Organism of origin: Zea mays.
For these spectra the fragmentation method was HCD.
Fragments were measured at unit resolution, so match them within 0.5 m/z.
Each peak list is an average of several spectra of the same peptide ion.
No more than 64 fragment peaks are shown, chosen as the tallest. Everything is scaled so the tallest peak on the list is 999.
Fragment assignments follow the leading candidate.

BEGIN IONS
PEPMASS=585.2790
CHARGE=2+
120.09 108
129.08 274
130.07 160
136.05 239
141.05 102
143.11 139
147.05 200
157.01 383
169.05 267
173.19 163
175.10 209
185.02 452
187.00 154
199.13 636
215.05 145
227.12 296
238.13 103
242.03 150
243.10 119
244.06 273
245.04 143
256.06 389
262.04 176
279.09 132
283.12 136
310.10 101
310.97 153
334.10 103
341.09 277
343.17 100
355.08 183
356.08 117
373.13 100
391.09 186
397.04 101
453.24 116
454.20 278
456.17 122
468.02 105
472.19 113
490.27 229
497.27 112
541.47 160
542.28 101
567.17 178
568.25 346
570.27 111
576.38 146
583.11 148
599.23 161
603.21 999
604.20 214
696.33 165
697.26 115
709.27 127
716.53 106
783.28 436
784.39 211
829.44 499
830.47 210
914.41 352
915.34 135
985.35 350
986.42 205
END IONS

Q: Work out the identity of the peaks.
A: b2 = 185.02; y7 = 783.28; b3 = 256.06; a2 = 157.01; y8 = 914.41; y9 = 985.35; y4 = 454.20; y1-H2O = 129.08; immonium Y = 136.05; y7 iso1 = 784.39; y9 iso1 = 986.42; y1 = 147.05; y6 = 696.33; y5 = 583.11; parent-H2O++ = 576.38; y8 iso1 = 915.34; b5-H2O = 456.17; b3-H2O = 238.13; y2 = 310.10; y3 = 397.04

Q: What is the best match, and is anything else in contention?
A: SPAMSLEGSYK (confident, 99%)

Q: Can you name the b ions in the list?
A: b2 and b3.

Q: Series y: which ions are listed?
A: y1, y2, y3, y4, y5, y6, y7, y8 and y9.